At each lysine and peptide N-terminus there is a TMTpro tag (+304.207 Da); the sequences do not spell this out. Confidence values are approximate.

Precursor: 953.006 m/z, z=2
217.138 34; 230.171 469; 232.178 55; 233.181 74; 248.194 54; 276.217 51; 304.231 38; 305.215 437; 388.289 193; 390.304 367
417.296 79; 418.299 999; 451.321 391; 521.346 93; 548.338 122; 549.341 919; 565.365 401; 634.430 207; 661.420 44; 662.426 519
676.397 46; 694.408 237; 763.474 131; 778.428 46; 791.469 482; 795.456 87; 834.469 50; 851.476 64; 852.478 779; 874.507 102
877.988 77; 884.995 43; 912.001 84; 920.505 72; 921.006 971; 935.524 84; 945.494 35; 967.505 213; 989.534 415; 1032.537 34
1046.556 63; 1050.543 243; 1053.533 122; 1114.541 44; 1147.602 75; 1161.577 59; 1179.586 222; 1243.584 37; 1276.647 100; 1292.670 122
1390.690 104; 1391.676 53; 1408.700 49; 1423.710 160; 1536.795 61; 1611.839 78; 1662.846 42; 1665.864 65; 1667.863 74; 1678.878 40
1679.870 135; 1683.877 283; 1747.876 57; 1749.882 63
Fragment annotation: 451.321 y1, 565.365 y2, 694.408 y3, 795.456 y4, 852.478 y5, 967.505 y6, 1114.541 y7, 1243.584 y8, 418.299 b1, 549.341 b2, 662.426 b3, 791.469 b4, 1053.533 b6, 548.338 y2-NH3, 676.397 y3-H2O, 778.428 y4-NH3, 834.469 y5-H2O, 1050.543 y7-CH4SO, 1179.586 y8-CH4SO, 1292.670 y9-CH4SO, 1423.710 y10-CH4SO, 874.507 b5-CH4SO, 989.534 b6-CH4SO, 1046.556 b7-CH4SO, 1147.602 b8-CH4SO, 1276.647 b9-CH4SO, 1390.690 b10-CH4SO, 390.304 a1, 521.346 a2, 634.430 a3, 763.474 a4, 921.006 p-CH4SO²⁺, 305.215 whole tag
Candidate sequences:
1) LMIEM[Oxidation]DGTENK, 0.99
PTMs: oxidation on M5 | Molecular formula: C68[13C]14H139N15[15N]4O27S2 | Share of listed intensity explained: 78% | Bonds covered: 10 of 10

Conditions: Organism: Mus musculus. The sample: material: heart tissue; fraction: 31. Protease used: trypsin. Instrument = Q Exactive HF; fragmentation = HCD.